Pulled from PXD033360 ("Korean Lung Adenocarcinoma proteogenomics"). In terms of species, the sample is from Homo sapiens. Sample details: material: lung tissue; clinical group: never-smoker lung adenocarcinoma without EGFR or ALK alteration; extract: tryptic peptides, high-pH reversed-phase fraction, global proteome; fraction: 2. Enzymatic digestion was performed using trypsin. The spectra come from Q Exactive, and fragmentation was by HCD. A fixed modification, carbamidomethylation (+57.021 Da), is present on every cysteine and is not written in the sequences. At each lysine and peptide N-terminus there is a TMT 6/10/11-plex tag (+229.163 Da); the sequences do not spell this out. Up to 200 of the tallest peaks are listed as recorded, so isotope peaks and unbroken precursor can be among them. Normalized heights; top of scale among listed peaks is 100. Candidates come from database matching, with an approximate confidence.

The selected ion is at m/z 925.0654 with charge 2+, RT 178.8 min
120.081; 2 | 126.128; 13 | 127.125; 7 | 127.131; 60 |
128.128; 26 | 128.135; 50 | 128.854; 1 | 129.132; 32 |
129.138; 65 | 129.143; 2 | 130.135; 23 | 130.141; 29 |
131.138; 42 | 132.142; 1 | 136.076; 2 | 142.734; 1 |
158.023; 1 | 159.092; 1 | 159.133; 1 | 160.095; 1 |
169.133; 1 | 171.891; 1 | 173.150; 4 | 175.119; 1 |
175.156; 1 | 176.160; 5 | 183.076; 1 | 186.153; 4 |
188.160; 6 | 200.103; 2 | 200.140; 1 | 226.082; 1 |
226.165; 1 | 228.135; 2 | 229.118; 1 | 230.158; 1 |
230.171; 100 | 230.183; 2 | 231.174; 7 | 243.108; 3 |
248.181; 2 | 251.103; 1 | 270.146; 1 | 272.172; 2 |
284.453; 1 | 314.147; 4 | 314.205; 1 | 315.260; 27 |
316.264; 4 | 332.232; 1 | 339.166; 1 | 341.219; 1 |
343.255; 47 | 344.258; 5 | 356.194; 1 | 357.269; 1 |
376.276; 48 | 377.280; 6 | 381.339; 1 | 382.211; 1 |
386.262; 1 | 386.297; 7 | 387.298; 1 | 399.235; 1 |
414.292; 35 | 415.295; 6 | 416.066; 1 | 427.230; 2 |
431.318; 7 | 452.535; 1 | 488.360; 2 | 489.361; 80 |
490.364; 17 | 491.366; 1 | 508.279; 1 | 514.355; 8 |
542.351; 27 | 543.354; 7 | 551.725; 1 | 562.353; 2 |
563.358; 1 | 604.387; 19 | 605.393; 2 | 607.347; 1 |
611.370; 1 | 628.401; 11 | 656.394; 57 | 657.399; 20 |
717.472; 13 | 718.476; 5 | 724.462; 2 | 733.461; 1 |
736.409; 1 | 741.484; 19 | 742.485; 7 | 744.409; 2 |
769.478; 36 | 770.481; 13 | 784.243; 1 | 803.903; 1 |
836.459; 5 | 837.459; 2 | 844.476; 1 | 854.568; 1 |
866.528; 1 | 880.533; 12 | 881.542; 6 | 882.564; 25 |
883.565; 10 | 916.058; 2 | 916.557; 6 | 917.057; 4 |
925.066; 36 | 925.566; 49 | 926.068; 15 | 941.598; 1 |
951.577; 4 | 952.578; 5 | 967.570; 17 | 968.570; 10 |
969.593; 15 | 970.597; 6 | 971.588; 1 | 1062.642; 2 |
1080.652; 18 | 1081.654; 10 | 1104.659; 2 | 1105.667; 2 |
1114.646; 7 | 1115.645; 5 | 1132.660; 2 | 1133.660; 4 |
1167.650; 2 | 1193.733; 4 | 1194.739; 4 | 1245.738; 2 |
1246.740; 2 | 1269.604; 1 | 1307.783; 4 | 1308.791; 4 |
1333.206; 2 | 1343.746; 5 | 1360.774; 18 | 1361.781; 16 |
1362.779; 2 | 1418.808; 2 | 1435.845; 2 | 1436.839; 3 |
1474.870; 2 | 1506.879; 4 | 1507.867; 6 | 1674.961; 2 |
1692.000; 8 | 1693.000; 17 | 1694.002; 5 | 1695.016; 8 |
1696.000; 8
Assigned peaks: 376.276 [y(1)]; 489.361 [y(2)]; 604.387 [y(3)]; 717.472 [y(4)]; 880.533 [y(5)]; 967.570 [y(6)]; 1080.652 [y(7)]; 1193.733 [y(8)]; 1307.783 [y(9)]; 1435.845 [y(10)]; 1506.879 [y(11)]; 343.255 [b(1)]; 414.292 [b(2)]; 542.351 [b(3)]; 656.394 [b(4)]; 769.478 [b(5)]; 882.564 [b(6)]; 969.593 [b(7)]; 1132.660 [b(8)]; 1245.738 [b(9)]; 1360.774 [b(10)]; 1062.642 [y(7)-H2O]; 1418.808 [y(10)-NH3]; 951.577 [b(7)-H2O]; 952.578 [b(7)-NH3]; 1114.646 [b(8)-H2O]; 1343.746 [b(10)-NH3]; 315.260 [a(1)]; 386.297 [a(2)]; 514.355 [a(3)]; 628.401 [a(4)]; 741.484 [a(5)]; 854.568 [a(6)]; 941.598 [a(7)]; 1104.659 [a(8)]; 916.058 [precursor-H2O(2+)]; 916.557 [precursor-NH3(2+)]; 925.066 [precursor(2+)]; 200.103 [AQ internal]; 200.140 [NI-CO internal]; 228.135 [NI internal]; 229.118 [LD internal]; 243.108 [QN internal]; 251.103 [SY internal]; 314.147 [AQN internal]; 314.205 [ILS internal]; 341.219 [NIL internal]; 356.194 [QNI internal]; 427.230 [AQNI internal]; 136.076 [Y immonium]; 230.171 [intact tag]; 126.128 [reporter]; 127.125 [reporter]; 127.131 [reporter]; 128.128 [reporter]; 128.135 [reporter]; 129.132 [reporter]; 129.138 [reporter]; 129.143 [reporter]; 130.135 [reporter]; 130.141 [reporter]; 131.138 [reporter]; 132.142 [reporter isotope]; 231.174 [intact tag isotope]; 316.264 [a(1) isotope]; 344.258 [b(1) isotope]; 377.280 [y(1) isotope]; 387.298 [a(2) isotope]; 415.295 [b(2) isotope]; 490.364 [y(2) isotope]; 491.366 [y(2) 2nd isotope]; 543.354 [b(3) isotope]; 605.393 [y(3) isotope]; 657.399 [b(4) isotope]; 718.476 [y(4) isotope]; 742.485 [a(5) isotope]; 770.481 [b(5) isotope]; 881.542 [y(5) isotope]; 883.565 [b(6) isotope]; 917.057 [precursor-NH3(2+) isotope]; 925.566 [precursor(2+) isotope]; 926.068 [precursor(2+) 2nd isotope]; 968.570 [y(6) isotope]; 970.597 [b(7) isotope]; 1081.654 [y(7) isotope]; 1105.667 [a(8) isotope]; 1115.645 [b(8)-H2O isotope]; 1194.739 [y(8) isotope]; 1246.740 [b(9) isotope]; 1308.791 [y(9) isotope]; 1361.781 [b(10) isotope]; 1362.779 [b(10) 2nd isotope]
Rank 1: LAQNILSYLDLK
Certainty: near certain, 99%
Mods: only the fixed ones | Elemental formula: C80[13C]8H147N17[15N]2O23 | Precursor mass error: +2.0 ppm | Cleavages seen: 11 of 11 | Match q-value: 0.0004 | Protein match: BAG family molecular chaperone regulator 5 (BAG5, Q9UL15) | Position in protein: 430-441 | Precursor neutral mass: 1848.116 Da | Order not shown by the fragments: none